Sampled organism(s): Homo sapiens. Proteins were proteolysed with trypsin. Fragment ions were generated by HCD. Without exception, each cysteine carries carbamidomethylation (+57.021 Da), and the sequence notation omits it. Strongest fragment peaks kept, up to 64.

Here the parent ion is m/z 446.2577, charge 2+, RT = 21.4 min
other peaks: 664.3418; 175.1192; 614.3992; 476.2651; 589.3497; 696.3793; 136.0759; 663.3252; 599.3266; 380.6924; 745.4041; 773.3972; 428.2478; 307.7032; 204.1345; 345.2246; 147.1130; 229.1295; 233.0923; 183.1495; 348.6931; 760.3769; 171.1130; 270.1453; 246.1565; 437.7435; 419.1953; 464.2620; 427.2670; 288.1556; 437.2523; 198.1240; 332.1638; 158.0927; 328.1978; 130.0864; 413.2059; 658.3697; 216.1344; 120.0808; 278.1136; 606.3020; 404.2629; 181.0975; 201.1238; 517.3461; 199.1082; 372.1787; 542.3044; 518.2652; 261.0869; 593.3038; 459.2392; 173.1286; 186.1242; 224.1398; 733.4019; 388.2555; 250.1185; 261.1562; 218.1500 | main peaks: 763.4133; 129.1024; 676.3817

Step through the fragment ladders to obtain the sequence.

Since the precursor at m/z 446.2577 has charge 2+, its neutral mass is 890.501 Da.

y ions in order from the C-terminus, measured from water plus a proton (19.018):
y1 175.1192: +156.1014 = R
y2 246.1565: +71.0373 = A
y3 345.2246: +99.0681 = V
y4 476.2651: +131.0405 = M
y5 589.3497: +113.0846 = L/I
y6 676.3817: +87.0320 = S
y7 763.4133: +87.0316 = S
The last y ion falls 128.09 short of MH+, which corresponds to K

Calculated mass 890.501 Da; matched peptide KSSLMVAR. Note that the steps do not separate L from I.

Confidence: high, 99%
Ion assignments: 175.12 -> y1; 246.16 -> y2; 345.22 -> y3; 476.27 -> y4; 589.35 -> y5; 676.38 -> y6; 763.41 -> y7; 216.13 -> b2; 158.09 -> y1-NH3; 229.13 -> y2-NH3; 328.20 -> y3-NH3; 459.24 -> y4-NH3; 658.37 -> y6-H2O; 745.40 -> y7-H2O; 198.12 -> b2-H2O; 199.11 -> b2-NH3; 437.25 -> precursor-H2O^2; 437.74 -> precursor-NH3^2; 171.11 -> internal-VA; 173.13 -> internal-SL-CO; 201.12 -> internal-SL; 270.15 -> internal-SSL-H2O; 288.16 -> internal-SSL; 332.16 -> internal-SLM; 419.20 -> internal-SSLM